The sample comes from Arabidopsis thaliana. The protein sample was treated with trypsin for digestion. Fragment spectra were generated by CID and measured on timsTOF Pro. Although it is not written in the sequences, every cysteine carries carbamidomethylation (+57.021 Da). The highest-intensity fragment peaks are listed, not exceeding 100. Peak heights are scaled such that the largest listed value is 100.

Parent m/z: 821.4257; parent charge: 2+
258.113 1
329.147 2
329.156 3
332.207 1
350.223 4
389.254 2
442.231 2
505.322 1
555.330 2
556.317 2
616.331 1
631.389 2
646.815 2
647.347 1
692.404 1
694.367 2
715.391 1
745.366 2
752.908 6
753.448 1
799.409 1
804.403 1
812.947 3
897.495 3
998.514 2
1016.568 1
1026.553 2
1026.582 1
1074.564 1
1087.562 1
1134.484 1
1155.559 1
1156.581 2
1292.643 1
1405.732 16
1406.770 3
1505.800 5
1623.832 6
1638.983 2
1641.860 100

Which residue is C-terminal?
Arginine, written R.

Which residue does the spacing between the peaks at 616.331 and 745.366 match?
The gap comes to 129.035. The residue that fits is glutamate (E), residue mass 129.043.

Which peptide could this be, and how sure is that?
HVLHEEHELELTR (prob. 0.99)

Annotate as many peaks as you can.
* 332.207 = b3-H2O
* 350.223 = b3
* 389.254 = y3
* 616.331 = b5
* 631.389 = y5
* 646.815 = y10 2+
* 694.367 = y11-H2O 2+
* 745.366 = b6
* 752.908 = y12 2+
* 897.495 = y7
* 1026.553 = y8
* 1155.559 = y9
* 1292.643 = y10
* 1405.732 = y11
* 1641.860 = parent

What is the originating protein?
Probable nucleoredoxin 1 (At1g60420, O80763), residues 500 to 512 (other genes whose proteins hold it: 3).

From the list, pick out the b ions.
b3, b5 and b6.

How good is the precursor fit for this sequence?
m/z (calc) = 821.4208; error = +6.0 ppm.